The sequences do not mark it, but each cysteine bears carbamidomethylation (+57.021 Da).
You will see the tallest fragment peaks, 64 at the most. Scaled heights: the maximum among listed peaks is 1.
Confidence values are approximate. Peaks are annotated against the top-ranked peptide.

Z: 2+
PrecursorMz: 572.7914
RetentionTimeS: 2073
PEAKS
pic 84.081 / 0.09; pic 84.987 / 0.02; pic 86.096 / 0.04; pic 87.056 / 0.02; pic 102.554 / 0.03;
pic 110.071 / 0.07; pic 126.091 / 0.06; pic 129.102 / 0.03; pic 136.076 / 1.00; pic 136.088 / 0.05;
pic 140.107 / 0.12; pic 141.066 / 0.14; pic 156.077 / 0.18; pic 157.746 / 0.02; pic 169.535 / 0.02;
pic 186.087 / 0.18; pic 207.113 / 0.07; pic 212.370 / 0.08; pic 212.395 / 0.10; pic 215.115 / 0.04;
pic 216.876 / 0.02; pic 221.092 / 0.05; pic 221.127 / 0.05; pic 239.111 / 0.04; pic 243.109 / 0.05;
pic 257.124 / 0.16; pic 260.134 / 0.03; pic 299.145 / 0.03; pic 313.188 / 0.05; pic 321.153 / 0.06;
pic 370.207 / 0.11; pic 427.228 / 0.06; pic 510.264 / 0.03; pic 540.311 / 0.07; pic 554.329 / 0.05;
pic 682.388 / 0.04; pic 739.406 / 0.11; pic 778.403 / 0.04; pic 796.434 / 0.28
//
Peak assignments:
y1	156.08
y2	257.12
y3	370.21
y4	554.33
y6	682.39
y7	739.41
y8	796.43
b3	186.09
y2-H2O	239.11
a2	87.06
int YG	221.09
int GGGA	243.11
int GAK(+56.03)	313.19
immonium L/I	86.10
immonium H	110.07
immonium Y	136.08
Match: GGAYGGGAK(+56.03)LTH
Assignment confidence: 90%
Modified residues: propionylation on K9; Formula: C50H77N15O16; Bonds covered: 8 of 11; Protein match: Presequence protease, mitochondrial (Pitrm1, Q8K411); Location: 902-913; Species: Mus musculus; Observed mass: 1143.568 Da; Stretches of unproven order: G1-A3, G7-A8

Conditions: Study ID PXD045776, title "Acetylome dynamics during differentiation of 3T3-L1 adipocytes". Biological source: Mus musculus. Sample details: strain: 3T3-L1; material: differentiating adipocyte cells; extract: acetyl-lysine peptide immunoaffinity enrichment. Digested with trypsin. The mass spectrometer was Q Exactive HF.